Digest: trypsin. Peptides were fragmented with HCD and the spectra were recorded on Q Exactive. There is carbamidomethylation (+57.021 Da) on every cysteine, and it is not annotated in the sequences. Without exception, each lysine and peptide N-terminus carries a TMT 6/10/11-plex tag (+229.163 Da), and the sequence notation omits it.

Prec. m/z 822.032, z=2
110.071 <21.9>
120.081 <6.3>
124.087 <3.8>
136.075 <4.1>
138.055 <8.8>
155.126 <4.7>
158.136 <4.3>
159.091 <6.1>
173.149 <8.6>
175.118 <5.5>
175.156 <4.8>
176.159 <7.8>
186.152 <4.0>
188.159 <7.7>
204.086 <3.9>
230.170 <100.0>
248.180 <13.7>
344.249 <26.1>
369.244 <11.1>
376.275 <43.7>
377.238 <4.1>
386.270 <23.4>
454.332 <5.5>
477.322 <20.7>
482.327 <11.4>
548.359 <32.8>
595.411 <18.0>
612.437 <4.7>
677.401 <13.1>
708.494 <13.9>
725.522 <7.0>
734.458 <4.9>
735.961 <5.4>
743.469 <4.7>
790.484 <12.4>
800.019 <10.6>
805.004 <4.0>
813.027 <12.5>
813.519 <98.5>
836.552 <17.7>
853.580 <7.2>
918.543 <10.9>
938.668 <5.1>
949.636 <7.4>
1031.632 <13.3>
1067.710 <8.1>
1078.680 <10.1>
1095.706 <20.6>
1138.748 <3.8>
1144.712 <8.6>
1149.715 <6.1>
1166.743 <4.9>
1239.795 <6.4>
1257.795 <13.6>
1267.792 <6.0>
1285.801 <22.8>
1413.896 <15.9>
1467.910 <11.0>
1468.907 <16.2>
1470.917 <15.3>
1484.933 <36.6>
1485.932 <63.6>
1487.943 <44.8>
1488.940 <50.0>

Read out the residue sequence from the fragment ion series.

Neutral mass 1642.049 Da (precursor m/z 822.032, 2+).

y ladder (C-terminus first), start = water + proton (19.018):
y1 376.275: +357.257 = K(+229.16)
y2 477.322: +101.047 = T
y3 548.359: +71.037 = A
y4 677.401: +129.042 = E
y5 790.484: +113.083 = L/I
y6 918.543: +128.059 = Q
y7 1031.632: +113.089 = L/I
y8 1144.712: +113.080 = L/I
y9 1257.795: +113.083 = L/I
What is left from the last y ion to MH+: 385.26 = R with the terminal +229.16

The b-ion series, read from the N-terminus, with a start of 1.007 (one proton):
b1 386.270: +385.263 = R with the terminal +229.16
b3 612.437: +226.167 = a gap consistent with L/I + L/I
b4 725.522: +113.085 = L/I
b5 853.580: +128.058 = Q
b7 1095.706: +242.126 = perhaps E + L/I (order unknown)
b8 1166.743: +71.037 = A
b9 1267.792: +101.049 = T
Spacing between the final b ion and MH+ minus water: 357.25 = K(+229.16)

Sequence matched: RLLLQLEATK (theoretical mass 1642.055 Da). Caveat: nothing in these steps tells L from I.

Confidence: 99%
Labelled peaks: 230.17 is tag ion | 376.28 is y1 | 386.27 is b1 | 477.32 is y2 | 482.33 is b2-NH3 | 548.36 is y3 | 595.41 is b3-NH3 | 612.44 is b3 | 677.40 is y4 | 708.49 is b4-NH3 | 725.52 is b4 | 790.48 is y5 | 813.03 is parent-H2O++ | 813.52 is parent-NH3++ | 836.55 is b5-NH3 | 853.58 is b5 | 918.54 is y6 | 949.64 is b6-NH3 | 1031.63 is y7 | 1067.71 is a7 | 1078.68 is b7-NH3 | 1095.71 is b7 | 1138.75 is a8 | 1144.71 is y8 | 1149.72 is b8-NH3 | 1166.74 is b8 | 1239.80 is a9 | 1257.80 is y9 | 1267.79 is b9